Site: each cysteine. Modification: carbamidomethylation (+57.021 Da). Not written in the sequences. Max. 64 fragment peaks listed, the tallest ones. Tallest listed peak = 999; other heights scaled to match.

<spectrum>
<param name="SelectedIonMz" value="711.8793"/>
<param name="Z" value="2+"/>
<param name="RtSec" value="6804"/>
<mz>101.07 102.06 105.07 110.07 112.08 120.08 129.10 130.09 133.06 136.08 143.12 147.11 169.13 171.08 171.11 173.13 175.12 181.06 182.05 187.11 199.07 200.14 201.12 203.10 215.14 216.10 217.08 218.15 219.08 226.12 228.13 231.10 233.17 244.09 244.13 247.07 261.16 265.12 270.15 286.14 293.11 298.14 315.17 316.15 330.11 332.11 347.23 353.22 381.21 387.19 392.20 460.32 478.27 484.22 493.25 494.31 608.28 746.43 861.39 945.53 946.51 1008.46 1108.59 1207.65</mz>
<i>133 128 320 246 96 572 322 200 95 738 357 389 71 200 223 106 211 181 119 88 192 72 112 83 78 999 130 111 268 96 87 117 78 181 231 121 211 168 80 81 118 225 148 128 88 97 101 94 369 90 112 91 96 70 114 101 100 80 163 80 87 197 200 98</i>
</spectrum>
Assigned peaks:
* 147.11 = y1
* 347.23 = y3
* 460.32 = y4
* 945.53 = y8
* 1108.59 = y9
* 1207.65 = y10
* 216.10 = b2
* 315.17 = b3
* 129.10 = y1-H2O
* 130.09 = y1-NH3
* 199.07 = b2-NH3
* 298.14 = b3-NH3
* 101.07 = Q immonium
* 102.06 = E immonium
* 136.08 = Y immonium
Top hit: SQVYENLELSIK 0.99
PTMs: none | Molecular formula: C63H103N15O22 | Matched intensity: 36% | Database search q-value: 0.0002 | Protein match: Alpha-2-macroglobulin RAP C-terminal domain-containing protein (5N226, G5EF26) | Precursor neutral mass: 1421.744 Da | Order not fixed by the main ion series: S1-Q2, E5-E8, S10-I11

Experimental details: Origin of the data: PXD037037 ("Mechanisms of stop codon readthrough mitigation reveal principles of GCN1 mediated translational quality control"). The study covers Caenorhabditis elegans and Homo sapiens. The study examines how metazoan cells clear proteins made by stop codon readthrough into the 3′UTR, involving the BAG6 chaperone complex and the ribosome collision sensor GCN1. Proteomics covers affinity pull-downs (GFP-Trap interactome and mRNA pull-down of a YFP reporter) from C. elegans and samples from human HEK293 cells. The peptides result from digestion with trypsin. MS instrument: Q Exactive HF | fragmentation: HCD.